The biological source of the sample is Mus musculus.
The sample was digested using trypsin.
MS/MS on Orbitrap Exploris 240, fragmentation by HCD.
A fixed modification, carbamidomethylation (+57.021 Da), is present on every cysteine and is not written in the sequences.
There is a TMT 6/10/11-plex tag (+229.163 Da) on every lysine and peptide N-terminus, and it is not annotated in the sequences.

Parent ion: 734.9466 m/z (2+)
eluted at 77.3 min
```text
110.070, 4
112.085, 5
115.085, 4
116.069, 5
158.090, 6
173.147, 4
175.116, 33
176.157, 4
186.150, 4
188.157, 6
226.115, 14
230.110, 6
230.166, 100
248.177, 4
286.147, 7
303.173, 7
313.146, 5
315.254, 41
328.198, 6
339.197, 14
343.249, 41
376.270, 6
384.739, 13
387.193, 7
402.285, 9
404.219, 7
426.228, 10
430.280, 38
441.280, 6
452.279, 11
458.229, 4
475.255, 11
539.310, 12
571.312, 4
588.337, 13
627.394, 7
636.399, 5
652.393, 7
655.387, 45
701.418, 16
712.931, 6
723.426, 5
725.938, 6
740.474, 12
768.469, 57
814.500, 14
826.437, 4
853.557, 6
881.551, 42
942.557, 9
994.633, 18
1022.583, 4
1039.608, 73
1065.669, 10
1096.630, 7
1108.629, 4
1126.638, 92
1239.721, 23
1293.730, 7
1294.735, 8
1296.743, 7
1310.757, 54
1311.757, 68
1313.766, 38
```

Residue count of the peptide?
11 residues.

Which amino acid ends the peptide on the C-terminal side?
Arginine (R)

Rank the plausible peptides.
ISPQLLLATQR
Est. probability: 99%

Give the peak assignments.
imm R-NH3 (112.085), y1-NH3 (158.090), y1 (175.116), internal PQ (226.115), internal TQ (230.110), cleaved tag (230.166), y2-NH3 (286.147), y2 (303.173), internal SPQ (313.146), a1 (315.254), internal PQL (339.197), b1 (343.249), y3-NH3 (387.193), a2 (402.285), y3 (404.219), internal SPQL (426.228), b2 (430.280), internal PQLL (452.279), y4-NH3 (458.229), y4 (475.255), y5-NH3 (571.312), y5 (588.337), a4 (627.394), internal PQLLLA (636.399), b4 (655.387), y6 (701.418), precursor-H2O++ (725.938), a5 (740.474), b5 (768.469), y7 (814.500), a6 (853.557), b6 (881.551), y8 (942.557), b7 (994.633), y9-NH3 (1022.583), y9 (1039.608), b8 (1065.669), y10-H2O (1108.629), y10 (1126.638)

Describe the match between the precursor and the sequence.
A theoretical m/z of 734.9561 puts the error at -12.9 ppm.